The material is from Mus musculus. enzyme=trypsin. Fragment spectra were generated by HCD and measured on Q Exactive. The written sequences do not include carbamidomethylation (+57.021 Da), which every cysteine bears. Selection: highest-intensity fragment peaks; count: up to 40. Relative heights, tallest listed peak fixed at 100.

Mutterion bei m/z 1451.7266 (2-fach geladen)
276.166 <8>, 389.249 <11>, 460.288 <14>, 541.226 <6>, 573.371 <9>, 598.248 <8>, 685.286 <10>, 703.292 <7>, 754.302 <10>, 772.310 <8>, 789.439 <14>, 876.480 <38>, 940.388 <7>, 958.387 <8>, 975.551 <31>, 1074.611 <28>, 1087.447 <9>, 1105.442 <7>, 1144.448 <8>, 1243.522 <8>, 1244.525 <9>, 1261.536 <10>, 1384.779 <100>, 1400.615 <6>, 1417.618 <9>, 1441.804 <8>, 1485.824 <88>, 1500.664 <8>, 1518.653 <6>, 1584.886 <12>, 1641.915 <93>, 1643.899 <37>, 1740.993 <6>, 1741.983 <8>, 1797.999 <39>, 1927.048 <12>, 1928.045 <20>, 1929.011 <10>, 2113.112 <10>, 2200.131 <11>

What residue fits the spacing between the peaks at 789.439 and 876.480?
Between the peaks lies a gap of 87.041, matching serine (S), for which the residue mass is 87.032.

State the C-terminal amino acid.
Arginine (R).

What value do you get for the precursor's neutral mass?
First m/z − 1.00728, then × 2: 2901.439 Da.

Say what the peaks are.
276.166 is y2; 389.249 is y3; 460.288 is y4; 541.226 is b6-H2O; 573.371 is y5; 598.248 is b7-H2O; 685.286 is b8-H2O; 703.292 is b8; 772.310 is b9-H2O; 789.439 is y7; 876.480 is y8; 958.387 is b10-H2O; 975.551 is y9; 1074.611 is y10; 1105.442 is b11; 1144.448 is b12-H2O; 1243.522 is b13-H2O; 1244.525 is b13-H2O M+1; 1261.536 is b13; 1384.779 is y13; 1417.618 is b15; 1485.824 is y14; 1500.664 is b16-H2O; 1518.653 is b16; 1584.886 is y15; 1641.915 is y16; 1740.993 is y17; 1741.983 is y17 M+1; 1797.999 is y18; 1927.048 is y19; 1928.045 is y19 M+1; 2113.112 is y20; 2200.131 is y21

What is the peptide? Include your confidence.
SVGAEDGSSWEGVGVTPNVVVSSELALTR, very strong

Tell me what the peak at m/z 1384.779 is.
At m/z 1384.779: y13, corresponding to the last 13 residues (PNVVVSSELALTR), charge 1+.

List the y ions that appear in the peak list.
y2, y3, y4, y5, y7, y8, y9, y10, y13, y14, y15, y16, y17, y18, y19, y20 and y21.

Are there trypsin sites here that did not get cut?
Missed sites: 0.

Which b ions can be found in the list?
b8, b11, b13, b15 and b16.